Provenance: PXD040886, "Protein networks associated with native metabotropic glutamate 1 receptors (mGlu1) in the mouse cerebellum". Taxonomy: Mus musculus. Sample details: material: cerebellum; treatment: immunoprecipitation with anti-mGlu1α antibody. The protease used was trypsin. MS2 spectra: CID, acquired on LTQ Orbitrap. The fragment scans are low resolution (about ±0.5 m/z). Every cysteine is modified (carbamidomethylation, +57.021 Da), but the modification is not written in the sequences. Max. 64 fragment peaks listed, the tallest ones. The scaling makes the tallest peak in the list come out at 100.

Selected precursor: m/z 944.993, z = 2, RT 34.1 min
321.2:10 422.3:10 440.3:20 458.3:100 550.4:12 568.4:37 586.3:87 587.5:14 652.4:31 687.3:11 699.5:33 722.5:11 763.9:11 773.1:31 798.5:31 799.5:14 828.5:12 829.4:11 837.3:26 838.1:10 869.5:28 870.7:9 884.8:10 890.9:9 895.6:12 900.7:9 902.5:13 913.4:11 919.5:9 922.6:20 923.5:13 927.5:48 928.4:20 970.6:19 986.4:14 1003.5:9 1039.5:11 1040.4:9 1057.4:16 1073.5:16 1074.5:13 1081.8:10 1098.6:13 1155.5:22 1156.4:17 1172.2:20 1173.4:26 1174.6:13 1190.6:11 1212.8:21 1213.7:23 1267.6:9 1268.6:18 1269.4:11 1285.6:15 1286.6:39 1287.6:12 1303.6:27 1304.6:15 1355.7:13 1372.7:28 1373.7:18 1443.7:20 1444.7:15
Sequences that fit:
1. TNETACNQTAVIKPLTK	0.99
Modified residues: only the fixed ones
Backbone bonds with an ion: 11 of 16
Protein: Metabotropic glutamate receptor 1 (Grm1, P97772)
Protein positions: 919-935
Residues the ladder does not order: T1-E3, P14-K17
Peaks accounted for: 440.3 = y4-H2O; 458.3 = y4; 586.3 = y5; 587.5 = y5 iso1; 699.5 = y6; 722.5 = y13^2+; 773.1 = y14^2+; 798.5 = y7; 799.5 = y7 iso1; 869.5 = y8; 970.6 = y9; 1073.5 = b10-H2O; 1074.5 = b10-H2O iso1; 1098.6 = y10; 1173.4 = b11-NH3; 1174.6 = b11-NH3 iso1; 1190.6 = b11; 1212.8 = y11; 1285.6 = b12-H2O; 1286.6 = b12-NH3; 1287.6 = b12-NH3 iso1; 1303.6 = b12; 1304.6 = b12 iso1; 1355.7 = y12-NH3; 1372.7 = y12; 1373.7 = y12 iso1; 1443.7 = y13; 1444.7 = y13 iso1